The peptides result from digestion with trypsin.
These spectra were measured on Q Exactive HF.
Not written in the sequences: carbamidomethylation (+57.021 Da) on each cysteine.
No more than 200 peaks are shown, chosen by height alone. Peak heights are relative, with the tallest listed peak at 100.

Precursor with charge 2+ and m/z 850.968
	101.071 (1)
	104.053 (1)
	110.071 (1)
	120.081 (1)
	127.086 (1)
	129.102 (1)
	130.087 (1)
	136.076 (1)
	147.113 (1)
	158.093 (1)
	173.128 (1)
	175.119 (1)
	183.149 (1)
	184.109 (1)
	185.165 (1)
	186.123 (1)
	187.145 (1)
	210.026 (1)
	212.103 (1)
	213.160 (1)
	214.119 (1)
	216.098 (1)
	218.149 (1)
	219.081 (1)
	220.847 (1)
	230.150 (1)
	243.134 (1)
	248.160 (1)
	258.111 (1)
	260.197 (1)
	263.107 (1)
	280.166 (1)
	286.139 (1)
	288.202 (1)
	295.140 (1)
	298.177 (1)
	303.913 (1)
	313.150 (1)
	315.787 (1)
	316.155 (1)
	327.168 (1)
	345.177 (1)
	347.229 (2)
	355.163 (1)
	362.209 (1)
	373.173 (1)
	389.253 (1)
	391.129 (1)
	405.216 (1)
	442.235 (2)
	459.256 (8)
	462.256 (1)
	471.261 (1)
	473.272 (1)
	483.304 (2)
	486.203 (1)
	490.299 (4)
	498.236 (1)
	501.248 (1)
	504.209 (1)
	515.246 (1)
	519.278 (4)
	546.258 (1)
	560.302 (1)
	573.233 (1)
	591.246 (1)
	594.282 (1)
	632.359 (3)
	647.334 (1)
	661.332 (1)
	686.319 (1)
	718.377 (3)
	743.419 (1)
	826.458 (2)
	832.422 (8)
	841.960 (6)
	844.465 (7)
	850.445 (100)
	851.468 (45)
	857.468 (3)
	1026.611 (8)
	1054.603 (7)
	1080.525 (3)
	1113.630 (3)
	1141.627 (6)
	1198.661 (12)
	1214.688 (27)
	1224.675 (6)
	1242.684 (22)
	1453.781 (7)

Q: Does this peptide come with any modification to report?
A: Nope.

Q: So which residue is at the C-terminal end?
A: The residue is lysine (K).

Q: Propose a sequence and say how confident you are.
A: NVIRPYTPISTPNTK - 0.99

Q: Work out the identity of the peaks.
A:
a11 1214.688
b11 1242.684
a9 1026.611
y4 459.256
b9 1054.603
b13 1453.781
b7 844.465
b11-H2O 1224.675
precursor-H2O^2+ 841.960
b10 1141.627
y8 857.468
y4-NH3 442.235
b4 483.304
b7-H2O 826.458
internal TPN 313.150
y2 248.160
y6 647.334
b8-H2O^2+ 462.256
b6 743.419
y5 560.302
internal PN 212.103
y1 147.113
b8^2+ 471.261
y1-H2O 129.102
y3-NH3 345.177
b2 214.119
a2 186.123
internal VI 213.160
internal PIS-H2O 280.166
internal STP 286.139
internal TPN-H2O 295.140
y2-H2O 230.150
y1-NH3 130.087
internal VI-CO 185.165
internal PIS 298.177
internal NT 216.098
internal PN-CO 184.109
imm(Y) 136.076

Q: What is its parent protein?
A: NADH-cytochrome b5 reductase (PPAR00522_LOCUS2090, A0A7S0ULK4, Polytomella parva), residues 92 to 106.

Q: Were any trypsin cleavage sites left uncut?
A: No missed cleavages.

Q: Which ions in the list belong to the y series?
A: y1, y2, y4, y5, y6 and y8.

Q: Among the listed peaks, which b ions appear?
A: b2, b4, b6, b7, b8, b9, b10, b11 and b13.